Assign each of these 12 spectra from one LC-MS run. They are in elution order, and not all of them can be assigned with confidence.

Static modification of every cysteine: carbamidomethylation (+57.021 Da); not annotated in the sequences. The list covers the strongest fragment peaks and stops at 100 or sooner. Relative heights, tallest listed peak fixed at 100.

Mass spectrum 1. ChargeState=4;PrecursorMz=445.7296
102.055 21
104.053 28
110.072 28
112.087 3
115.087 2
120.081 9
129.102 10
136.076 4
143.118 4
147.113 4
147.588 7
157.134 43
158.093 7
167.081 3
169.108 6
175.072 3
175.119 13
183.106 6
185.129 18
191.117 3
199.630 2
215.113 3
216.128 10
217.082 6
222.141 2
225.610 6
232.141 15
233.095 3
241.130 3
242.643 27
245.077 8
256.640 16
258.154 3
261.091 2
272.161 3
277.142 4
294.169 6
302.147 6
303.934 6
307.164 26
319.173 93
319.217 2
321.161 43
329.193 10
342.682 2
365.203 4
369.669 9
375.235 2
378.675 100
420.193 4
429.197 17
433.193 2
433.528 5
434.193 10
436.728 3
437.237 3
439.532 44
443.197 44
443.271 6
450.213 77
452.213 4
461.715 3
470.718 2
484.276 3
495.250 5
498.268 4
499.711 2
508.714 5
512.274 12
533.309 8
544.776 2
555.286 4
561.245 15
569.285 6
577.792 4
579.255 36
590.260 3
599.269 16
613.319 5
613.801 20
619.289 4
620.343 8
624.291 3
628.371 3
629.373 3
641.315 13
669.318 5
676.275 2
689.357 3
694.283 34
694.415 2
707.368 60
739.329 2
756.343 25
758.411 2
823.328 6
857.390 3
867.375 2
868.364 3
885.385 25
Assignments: 498.27 = y4, 555.29 = y5 +G, 613.80 = y11^2, 258.15 = b2 +TR, 329.19 = b3 +A, 577.79 = b10^2, 369.67 = y7-NH3^2, 669.32 = y12-NH3^2, 241.13 = b2-NH3, 569.29 = b10-NH3^2, 102.06 = immonium E, 104.05 = immonium M, 112.09 = immonium R-NH3
Best match: TRAPQSMRPEAGPREP [90%]
Calculated mass: 1778.8846 Da
Species: Mus musculus
Likely also present: HRAFEDEMSGR [z=3] - 175.12 = y1, 232.14 = y2, 294.17 = b2, 319.17 = y3, 365.20 = b3, 450.21 = y4, 512.27 = b4, 579.26 = y5, 641.32 = b5, 694.28 = y6, 756.34 = b6, 823.33 = y7, 885.39 = b7

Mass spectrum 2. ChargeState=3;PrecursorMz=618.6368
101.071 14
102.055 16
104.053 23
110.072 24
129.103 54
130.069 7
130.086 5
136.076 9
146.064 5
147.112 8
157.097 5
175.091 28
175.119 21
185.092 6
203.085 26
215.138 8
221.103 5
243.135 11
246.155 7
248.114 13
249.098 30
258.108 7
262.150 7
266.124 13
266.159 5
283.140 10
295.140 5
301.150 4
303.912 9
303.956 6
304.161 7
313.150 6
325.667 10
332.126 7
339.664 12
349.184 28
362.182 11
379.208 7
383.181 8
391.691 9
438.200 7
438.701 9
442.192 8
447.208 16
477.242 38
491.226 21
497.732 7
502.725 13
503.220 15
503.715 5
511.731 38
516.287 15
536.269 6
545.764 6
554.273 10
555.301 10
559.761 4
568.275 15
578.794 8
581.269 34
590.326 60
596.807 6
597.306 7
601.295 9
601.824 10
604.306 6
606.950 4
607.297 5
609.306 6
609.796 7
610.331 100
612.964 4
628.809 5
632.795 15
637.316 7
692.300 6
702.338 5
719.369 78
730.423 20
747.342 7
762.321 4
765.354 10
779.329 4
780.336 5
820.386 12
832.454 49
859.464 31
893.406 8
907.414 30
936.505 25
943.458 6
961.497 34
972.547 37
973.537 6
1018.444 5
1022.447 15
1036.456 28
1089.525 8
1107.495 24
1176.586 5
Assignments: 175.12 = y1 +R, 262.15 = y2 +S, 349.18 = y3 +S, 477.24 = y4 +Q, 590.33 = y5 +L, 719.37 = y6 +E, 832.45 = y7 +L, 961.50 = y8 +E, 1176.59 = y10 +SQ, 637.32 = y11^2 +P, 266.16 = b2 +HK, 581.27 = b5 +DEA, 339.66 = b6^2 +P, 765.35 = b7 +S, 383.18 = b7^2, 893.41 = b8 +Q, 447.21 = b8^2, 1022.45 = b9 +E, 511.73 = b9^2, 568.28 = b10^2 +L, 632.80 = b11^2 +E, 702.34 = y6-NH3, 536.27 = y9-H2O^2, 628.81 = y11-NH3^2, 747.34 = b7-H2O, 438.20 = b8-H2O^2, 438.70 = b8-NH3^2, 502.73 = b9-H2O^2, 503.22 = b9-NH3^2, 559.76 = b10-NH3^2, 612.96 = p-NH3^3, 157.10 = PS-CO internal, 185.09 = PS internal, 215.14 = EL-CO internal, 243.14 = EL internal, 258.11 = QE internal, 295.14 = PSQ-H2O internal, 313.15 = PSQ internal, 442.19 = PSQE internal, 101.07 = immonium Q, 102.06 = immonium E, 110.07 = immonium H
Best match: HKDEAPSQELELQSSR [99%]
Calculated mass: 1852.8915 Da
Species: Mus musculus
Likely also present: QHLEITGGQVR [z=2] - 266.12 = b2, 379.21 = b3, 516.29 = y5, 730.42 = y7, 859.46 = y8, 972.55 = y9

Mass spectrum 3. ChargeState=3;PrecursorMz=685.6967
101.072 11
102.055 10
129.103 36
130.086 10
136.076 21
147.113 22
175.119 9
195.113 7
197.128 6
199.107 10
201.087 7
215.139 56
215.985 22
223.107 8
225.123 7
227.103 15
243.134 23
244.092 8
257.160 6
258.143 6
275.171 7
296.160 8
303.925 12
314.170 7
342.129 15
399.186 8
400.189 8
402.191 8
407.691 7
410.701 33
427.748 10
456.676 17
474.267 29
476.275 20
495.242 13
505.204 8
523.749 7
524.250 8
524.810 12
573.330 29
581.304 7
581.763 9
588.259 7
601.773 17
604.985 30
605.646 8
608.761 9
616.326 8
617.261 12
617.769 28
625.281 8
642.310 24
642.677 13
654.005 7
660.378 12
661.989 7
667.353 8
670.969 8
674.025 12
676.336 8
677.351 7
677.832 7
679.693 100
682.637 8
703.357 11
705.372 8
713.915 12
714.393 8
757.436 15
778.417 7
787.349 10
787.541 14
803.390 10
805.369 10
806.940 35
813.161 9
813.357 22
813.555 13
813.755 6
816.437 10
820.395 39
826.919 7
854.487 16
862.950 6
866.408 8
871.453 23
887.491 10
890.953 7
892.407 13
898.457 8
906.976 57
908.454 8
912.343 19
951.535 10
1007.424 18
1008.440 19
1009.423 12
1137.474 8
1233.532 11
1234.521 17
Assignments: 147.11 = y1 +K, 275.17 = y2 +Q, 474.27 = y4 +AQ, 573.33 = y5 +V, 713.92 = y12^2, 778.42 = y13^2 +E, 806.94 = y14^2 +G, 871.45 = y15^2 +E, 581.30 = y15^3, 906.98 = y16^2 +A, 604.99 = y16^3, 642.68 = y17^3 +L, 243.13 = b2 +EL, 314.17 = b3 +A, 826.92 = b15^2, 890.95 = b16^2 +Q, 129.10 = y1-H2O, 130.09 = y1-NH3, 257.16 = y2-H2O, 258.14 = y2-NH3, 862.95 = y15-NH3^2, 898.46 = y16-NH3^2, 225.12 = b2-H2O, 296.16 = b3-H2O, 102.06 = a1, 215.14 = a2, 679.69 = p-H2O^3, 101.07 = immonium Q
Best match: ELAEGEKRLPEETVAQQK [99%]
Calculated mass: 2054.0644 Da
Species: Mus musculus
Likely also present: RKYQEDPEDSYFSSSSK [z=3] - 495.24 = y5, 642.31 = y6, 805.37 = y7, 820.40 = b6, 892.41 = y8, 1007.42 = y9, 1233.53 = y11

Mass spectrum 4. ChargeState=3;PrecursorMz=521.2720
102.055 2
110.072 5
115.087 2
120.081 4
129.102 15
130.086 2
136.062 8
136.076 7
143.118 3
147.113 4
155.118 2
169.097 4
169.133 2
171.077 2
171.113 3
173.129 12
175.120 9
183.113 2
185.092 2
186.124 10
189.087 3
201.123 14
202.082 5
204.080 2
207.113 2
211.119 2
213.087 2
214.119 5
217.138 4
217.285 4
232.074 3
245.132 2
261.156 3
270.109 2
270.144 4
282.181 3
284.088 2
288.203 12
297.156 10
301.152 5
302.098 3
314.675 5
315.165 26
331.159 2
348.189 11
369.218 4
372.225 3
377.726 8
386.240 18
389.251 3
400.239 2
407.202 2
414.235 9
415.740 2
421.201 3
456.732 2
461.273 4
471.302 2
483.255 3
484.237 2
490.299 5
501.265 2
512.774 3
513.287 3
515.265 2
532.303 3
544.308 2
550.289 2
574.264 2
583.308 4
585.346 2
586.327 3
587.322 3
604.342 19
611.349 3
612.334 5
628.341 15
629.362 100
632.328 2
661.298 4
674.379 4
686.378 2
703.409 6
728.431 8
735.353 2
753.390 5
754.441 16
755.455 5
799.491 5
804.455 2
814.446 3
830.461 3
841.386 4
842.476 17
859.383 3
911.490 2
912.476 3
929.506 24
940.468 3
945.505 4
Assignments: 175.12 = y1 +R, 288.20 = y2 +L, 389.25 = y3 +T, 490.30 = y4 +T, 604.34 = y5 +N, 703.41 = y6 +V, 804.46 = y7 +T, 232.07 = b2 +AC, 574.26 = b5 +KVD, 661.30 = b6 +S, 372.23 = y3-NH3, 186.12 = y3-H2O^2, 586.33 = y5-H2O, 587.32 = y5-NH3, 686.38 = y6-NH3, 841.39 = b8-H2O, 421.20 = b8-H2O^2, 204.08 = a2, 515.27 = p-H2O^3
Best match: ACKVDSPTVNTTLR [99%]
Calculated mass: 1560.7930 Da
Species: Mus musculus

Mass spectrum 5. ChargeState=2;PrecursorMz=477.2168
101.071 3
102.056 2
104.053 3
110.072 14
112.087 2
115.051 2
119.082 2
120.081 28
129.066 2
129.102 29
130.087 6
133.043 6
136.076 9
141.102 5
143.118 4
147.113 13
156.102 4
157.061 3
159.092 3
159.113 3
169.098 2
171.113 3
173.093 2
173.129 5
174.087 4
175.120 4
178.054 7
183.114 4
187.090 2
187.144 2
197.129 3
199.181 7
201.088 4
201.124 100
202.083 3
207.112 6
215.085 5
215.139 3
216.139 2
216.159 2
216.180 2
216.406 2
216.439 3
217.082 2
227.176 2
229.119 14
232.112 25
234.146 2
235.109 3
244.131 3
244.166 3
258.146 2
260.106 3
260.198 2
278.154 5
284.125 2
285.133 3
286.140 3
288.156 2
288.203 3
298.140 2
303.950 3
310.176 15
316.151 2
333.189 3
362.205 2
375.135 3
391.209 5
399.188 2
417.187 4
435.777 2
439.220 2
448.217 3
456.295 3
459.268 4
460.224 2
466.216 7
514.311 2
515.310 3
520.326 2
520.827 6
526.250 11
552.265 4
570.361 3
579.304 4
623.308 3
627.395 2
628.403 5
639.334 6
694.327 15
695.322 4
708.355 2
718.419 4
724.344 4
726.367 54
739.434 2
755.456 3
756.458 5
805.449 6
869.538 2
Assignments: 147.11 = y1 +K, 278.15 = y2 +M, 466.22 = y4 +GM, 579.30 = y5 +I, 694.33 = y6 +D, 260.11 = b2 +CV, 375.14 = b3 +D, 129.10 = y1-H2O, 130.09 = y1-NH3, 133.04 = a1, 232.11 = a2, 104.05 = immonium M
Best match: CVDIGMMK [90%]
Calculated mass: 952.4180 Da
Species: Mus musculus
Likely also present: DISLSEYK [z=2] - 229.12 = b2, 310.18 = y2, 316.15 = b3, 439.22 = y3, 526.25 = y4, 639.33 = y5, 726.37 = y6

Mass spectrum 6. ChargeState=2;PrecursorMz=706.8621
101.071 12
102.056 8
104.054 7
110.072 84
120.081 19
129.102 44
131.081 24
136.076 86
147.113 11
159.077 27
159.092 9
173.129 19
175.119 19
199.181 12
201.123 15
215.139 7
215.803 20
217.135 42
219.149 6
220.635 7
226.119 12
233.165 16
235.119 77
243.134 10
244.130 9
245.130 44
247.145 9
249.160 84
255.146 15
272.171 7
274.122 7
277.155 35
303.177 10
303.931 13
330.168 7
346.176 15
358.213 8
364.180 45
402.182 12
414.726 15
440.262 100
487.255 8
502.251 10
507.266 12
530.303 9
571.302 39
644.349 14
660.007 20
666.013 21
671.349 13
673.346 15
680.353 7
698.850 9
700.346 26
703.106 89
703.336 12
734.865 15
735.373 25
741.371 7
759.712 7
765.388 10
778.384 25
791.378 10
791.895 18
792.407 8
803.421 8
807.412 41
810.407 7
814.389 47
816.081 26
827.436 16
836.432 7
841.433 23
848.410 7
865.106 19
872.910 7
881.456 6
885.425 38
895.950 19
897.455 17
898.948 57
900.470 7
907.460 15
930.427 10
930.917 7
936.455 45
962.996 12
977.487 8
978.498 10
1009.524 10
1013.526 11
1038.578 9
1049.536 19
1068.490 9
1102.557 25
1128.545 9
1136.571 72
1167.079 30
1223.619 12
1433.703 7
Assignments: 175.12 = y1 +R, 303.18 = y2 +Q, 530.30 = y4 +NI, 644.35 = y5 +N, 807.41 = y6 +Y, 936.46 = y7 +E, 1049.54 = y8 +L, 1136.57 = y9 +S, 277.16 = b2 +YL, 346.18 = b3-H2O, 249.16 = a2, 330.17 = SLE internal, 101.07 = immonium Q, 102.06 = immonium E, 136.08 = immonium Y
Best match: YLSLEYNNIQR [99%]
Calculated mass: 1411.7096 Da
Species: Mus musculus
Likely also present: HPFIEWARPPQPSGVDKANEMPAPR [z=4] - 235.12 = b2, 272.17 = y2, 440.26 = y4, 571.30 = y5, 700.35 = y6, 814.39 = y7, 885.43 = y8, 1013.53 = y9, 1128.55 = y10

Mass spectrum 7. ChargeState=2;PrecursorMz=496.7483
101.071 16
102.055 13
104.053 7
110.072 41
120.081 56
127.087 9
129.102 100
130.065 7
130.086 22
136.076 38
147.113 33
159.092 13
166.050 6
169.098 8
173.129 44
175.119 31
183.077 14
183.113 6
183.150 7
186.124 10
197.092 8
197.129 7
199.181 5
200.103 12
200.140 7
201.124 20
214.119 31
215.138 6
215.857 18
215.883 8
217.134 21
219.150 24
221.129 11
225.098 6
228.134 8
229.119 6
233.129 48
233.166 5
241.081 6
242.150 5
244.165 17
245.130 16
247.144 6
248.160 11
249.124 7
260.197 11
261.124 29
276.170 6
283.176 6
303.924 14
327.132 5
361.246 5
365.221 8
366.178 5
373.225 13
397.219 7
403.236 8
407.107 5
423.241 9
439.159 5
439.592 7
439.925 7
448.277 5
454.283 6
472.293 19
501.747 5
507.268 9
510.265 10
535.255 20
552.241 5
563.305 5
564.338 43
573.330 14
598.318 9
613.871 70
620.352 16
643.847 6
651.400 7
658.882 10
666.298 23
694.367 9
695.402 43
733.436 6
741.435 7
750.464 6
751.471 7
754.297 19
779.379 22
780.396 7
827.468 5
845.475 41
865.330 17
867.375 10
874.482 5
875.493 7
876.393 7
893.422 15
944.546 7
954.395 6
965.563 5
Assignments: 147.11 = y1 +K, 260.20 = y2 +L, 535.26 = y4 +DC, 666.30 = y5 +M, 779.38 = y6 +L, 893.42 = y7 +N, 214.12 = b2 +VN, 129.10 = y1-H2O, 130.09 = y1-NH3, 876.39 = y7-NH3, 197.09 = b2-NH3, 186.12 = a2, 104.05 = immonium M
Best match: VNLMDCLK [90%]
Calculated mass: 991.4831 Da
Species: Mus musculus
Likely also present: AQDEGHLSDIVPFKVPGKDTVTK [z=5] - 200.10 = b2, 248.16 = y2, 448.28 = y4, 563.31 = y5, 845.48 = y8, 944.55 = y9

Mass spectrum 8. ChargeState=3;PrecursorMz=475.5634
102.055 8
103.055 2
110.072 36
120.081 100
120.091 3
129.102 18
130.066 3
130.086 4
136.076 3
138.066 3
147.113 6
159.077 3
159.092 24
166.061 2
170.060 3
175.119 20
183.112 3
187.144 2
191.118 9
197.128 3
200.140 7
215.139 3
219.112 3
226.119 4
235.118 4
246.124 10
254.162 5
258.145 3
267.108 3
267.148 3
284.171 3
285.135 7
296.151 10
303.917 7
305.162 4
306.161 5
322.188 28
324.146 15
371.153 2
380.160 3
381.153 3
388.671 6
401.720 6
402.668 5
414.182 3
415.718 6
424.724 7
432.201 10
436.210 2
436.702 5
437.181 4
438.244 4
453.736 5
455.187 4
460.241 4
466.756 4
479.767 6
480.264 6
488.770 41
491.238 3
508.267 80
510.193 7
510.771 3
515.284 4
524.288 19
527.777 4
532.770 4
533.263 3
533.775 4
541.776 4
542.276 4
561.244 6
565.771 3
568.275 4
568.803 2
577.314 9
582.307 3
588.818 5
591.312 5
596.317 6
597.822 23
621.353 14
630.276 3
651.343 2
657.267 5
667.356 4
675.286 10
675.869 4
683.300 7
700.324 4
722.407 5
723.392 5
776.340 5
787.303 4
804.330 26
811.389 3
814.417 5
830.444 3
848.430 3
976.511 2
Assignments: 175.12 = y1 +R, 322.19 = y2 +F, 508.27 = y3 +W, 621.35 = y4 +L, 565.77 = y8^2, 432.20 = b3 +FFH, 561.24 = b4 +E, 675.29 = b5 +N, 804.33 = b6 +E, 402.67 = b6^2, 305.16 = y2-NH3, 491.24 = y3-NH3, 246.12 = y3-NH3^2, 787.30 = b6-NH3, 267.15 = a2, 776.34 = a6, 267.11 = HE internal, 285.14 = FH internal, 381.15 = HEN internal, 510.19 = HENE internal, 102.06 = immonium E, 110.07 = immonium H, 120.08 = immonium F, 159.09 = immonium W
Best match: FFHENELWFR [99%]
Calculated mass: 1423.6673 Da
Species: Mus musculus
Likely also present: HWMLDKLTGVFAPRPSTGPHK [z=5] - 147.11 = y1, 284.17 = y2, 324.15 = b2, 438.24 = y4, 455.19 = b3, 683.30 = b5, 811.39 = b6

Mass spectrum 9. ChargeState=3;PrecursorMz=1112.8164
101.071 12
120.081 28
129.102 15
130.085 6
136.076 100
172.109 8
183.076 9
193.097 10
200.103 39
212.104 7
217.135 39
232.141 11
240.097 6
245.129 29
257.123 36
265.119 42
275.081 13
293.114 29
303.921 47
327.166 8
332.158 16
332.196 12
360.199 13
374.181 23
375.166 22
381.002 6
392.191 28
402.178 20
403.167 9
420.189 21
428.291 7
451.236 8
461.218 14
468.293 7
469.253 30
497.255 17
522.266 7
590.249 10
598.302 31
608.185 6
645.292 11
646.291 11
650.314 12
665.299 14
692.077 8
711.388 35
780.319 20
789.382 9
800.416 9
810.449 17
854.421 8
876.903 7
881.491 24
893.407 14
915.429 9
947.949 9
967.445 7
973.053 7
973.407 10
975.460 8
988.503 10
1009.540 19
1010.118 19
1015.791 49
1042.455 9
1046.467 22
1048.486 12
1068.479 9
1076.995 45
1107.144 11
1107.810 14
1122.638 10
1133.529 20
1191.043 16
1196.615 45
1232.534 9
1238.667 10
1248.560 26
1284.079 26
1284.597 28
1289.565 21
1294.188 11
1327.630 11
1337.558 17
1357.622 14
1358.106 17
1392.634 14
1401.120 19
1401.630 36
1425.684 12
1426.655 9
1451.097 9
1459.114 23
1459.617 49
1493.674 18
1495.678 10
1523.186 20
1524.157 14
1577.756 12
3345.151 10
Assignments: 332.20 = y3 +QGK, 469.25 = y4 +H, 800.42 = y7 +MTV, 915.43 = y8 +D, 1046.47 = y9 +M, 1232.53 = y10 +W, 1289.57 = y11 +G, 645.29 = y11^2, 1493.67 = y13 +GF, 1459.11 = y25^2, 200.10 = b2 +QA, 257.12 = b3 +G, 420.19 = b4 +Y, 129.10 = y1-H2O, 130.09 = y1-NH3, 392.19 = y7-NH3^2, 183.08 = b2-NH3, 240.10 = b3-NH3, 402.18 = b4-H2O, 403.17 = b4-NH3, 646.29 = b6-H2O, 101.07 = a1, 172.11 = a2, 1107.14 = p-NH3^3, 461.22 = GFQQ internal, 590.25 = PFTED internal, 120.08 = immonium F, 136.08 = immonium Y, 1459.62 = y25^2 13C
Best match: QAGYPFTEDMNGFQQEGFGWMDMTVHQGK [90%]
Calculated mass: 3335.4111 Da
Species: Mus musculus

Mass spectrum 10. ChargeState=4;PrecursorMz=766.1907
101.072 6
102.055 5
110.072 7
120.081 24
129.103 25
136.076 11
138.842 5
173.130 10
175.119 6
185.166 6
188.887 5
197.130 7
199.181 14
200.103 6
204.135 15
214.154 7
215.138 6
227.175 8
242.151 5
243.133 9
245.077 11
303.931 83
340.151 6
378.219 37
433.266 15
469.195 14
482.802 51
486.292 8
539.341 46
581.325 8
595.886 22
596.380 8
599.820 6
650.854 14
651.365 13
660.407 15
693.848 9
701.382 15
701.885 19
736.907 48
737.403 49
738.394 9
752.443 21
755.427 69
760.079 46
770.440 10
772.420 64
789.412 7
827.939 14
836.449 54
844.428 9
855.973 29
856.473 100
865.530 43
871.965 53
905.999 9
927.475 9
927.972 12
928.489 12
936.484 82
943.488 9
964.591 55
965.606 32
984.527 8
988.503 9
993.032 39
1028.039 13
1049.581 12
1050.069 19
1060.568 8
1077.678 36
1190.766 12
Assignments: 175.12 = y1 +R, 755.43 = y6, 378.22 = y6^2, 650.85 = y11^2, 701.38 = y12^2 +T, 736.91 = y13^2 +A, 772.42 = y14^2 +A, 836.45 = y15^2 +Q, 871.97 = y16^2 +A, 936.48 = y17^2 +E, 993.03 = y18^2 +L, 1049.58 = y19^2 +L, 752.44 = b8, 865.53 = b9 +L, 433.27 = b9^2, 964.59 = b10 +V, 482.80 = b10^2, 1077.68 = b11 +L, 539.34 = b11^2, 1190.77 = b12 +L, 595.89 = b12^2, 660.41 = b13^2 +E, 738.39 = y6-NH3, 827.94 = y15-NH3^2, 927.48 = y17-H2O^2, 927.97 = y17-NH3^2, 984.53 = y18-NH3^2, 129.10 = a2, 197.13 = PV internal, 199.18 = LL-CO internal, 200.10 = AQ internal, 215.14 = LE-CO internal, 227.18 = LL internal, 243.13 = LE internal, 101.07 = immonium Q, 102.06 = immonium E, 120.08 = immonium F, 701.89 = y12^2 13C, 737.40 = y13^2 13C
Best match: GVLRPGTALVLLEAQAATGFIIDPVNNRR [90%]
Calculated mass: 3060.7196 Da
Species: Mus musculus

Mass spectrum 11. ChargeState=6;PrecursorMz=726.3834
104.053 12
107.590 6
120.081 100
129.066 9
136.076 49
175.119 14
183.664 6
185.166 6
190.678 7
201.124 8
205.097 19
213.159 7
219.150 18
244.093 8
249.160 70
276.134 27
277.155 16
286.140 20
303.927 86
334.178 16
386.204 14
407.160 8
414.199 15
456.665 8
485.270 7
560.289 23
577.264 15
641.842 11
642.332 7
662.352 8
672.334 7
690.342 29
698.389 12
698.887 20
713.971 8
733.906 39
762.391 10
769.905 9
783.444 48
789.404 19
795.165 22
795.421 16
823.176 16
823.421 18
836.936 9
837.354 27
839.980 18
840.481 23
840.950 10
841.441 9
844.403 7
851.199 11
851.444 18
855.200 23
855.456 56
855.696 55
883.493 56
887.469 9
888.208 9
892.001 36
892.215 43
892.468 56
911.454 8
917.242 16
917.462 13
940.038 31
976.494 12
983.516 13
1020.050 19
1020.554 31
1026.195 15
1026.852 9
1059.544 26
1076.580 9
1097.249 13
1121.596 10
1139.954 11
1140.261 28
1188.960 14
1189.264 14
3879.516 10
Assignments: 175.12 = y1 +R, 560.29 = y4 +TFH, 641.84 = y10^2, 698.39 = y11^2 +L, 733.91 = y12^2 +A, 783.44 = y13^2 +V, 839.98 = y14^2 +L, 883.49 = y15^2 +S, 940.04 = y16^2 +L, 1020.05 = y17^2 +C, 1076.58 = y18^2 +L, 1059.54 = y27^3, 1097.25 = y28^3 +L, 1188.96 = y31^3 +FGA, 277.16 = b2 +LY, 334.18 = b3 +G, 577.26 = b6 +ADG, 690.34 = b7 +L, 789.40 = b8 +V, 642.33 = y5-NH3, 672.33 = b7-H2O, 249.16 = a2, 662.35 = a7, 244.09 = GAD internal, 276.13 = FGA internal, 286.14 = DGL internal, 120.08 = immonium F, 136.08 = immonium Y, 698.89 = y11^2 13C, 840.48 = y14^2 13C, 1020.55 = y17^2 13C
Best match: LYGADGLVFGALTEDGHIDKELCLSLVALCRPLPVTFHR [90%]
Calculated mass: 4352.2450 Da
Species: Mus musculus

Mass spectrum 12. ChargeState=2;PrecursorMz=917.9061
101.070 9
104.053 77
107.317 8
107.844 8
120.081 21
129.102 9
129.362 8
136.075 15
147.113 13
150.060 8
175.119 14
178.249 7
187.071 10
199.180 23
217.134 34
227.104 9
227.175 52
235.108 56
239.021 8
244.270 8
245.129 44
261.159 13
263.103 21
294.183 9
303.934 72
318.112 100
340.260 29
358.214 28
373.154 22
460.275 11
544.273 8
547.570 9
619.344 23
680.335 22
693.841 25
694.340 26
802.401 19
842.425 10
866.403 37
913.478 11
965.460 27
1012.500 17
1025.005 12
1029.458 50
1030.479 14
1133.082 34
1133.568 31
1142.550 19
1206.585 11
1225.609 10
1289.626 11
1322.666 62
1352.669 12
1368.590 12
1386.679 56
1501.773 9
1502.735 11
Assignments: 175.12 = y1 +R, 680.34 = y5, 866.40 = y6 +W, 1029.46 = y7 +Y, 1142.55 = y8 +L, 1289.63 = y9 +F, 1386.68 = y10 +P, 693.84 = y10^2, 187.07 = b2 +AD, 318.11 = b3 +M, 802.40 = y6-CH4SO, 1322.67 = y10-CH4SO, 358.21 = PFL internal, 104.05 = immonium M, 120.08 = immonium F, 136.08 = immonium Y, 694.34 = y10^2 13C
Best match: ADMMPFLYWNM[Oxidation]MLR [45%]; or ADMMPFLYWNMM[Oxidation]LR [40%]
The peaks do not settle the modification site.
Species: Mus musculus

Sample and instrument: The specimen is from Mus musculus. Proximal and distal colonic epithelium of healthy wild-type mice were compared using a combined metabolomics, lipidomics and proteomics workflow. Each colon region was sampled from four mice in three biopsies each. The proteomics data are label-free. Enzyme used for proteolysis: trypsin. Instrument = Q Exactive HF-X; fragmentation = HCD.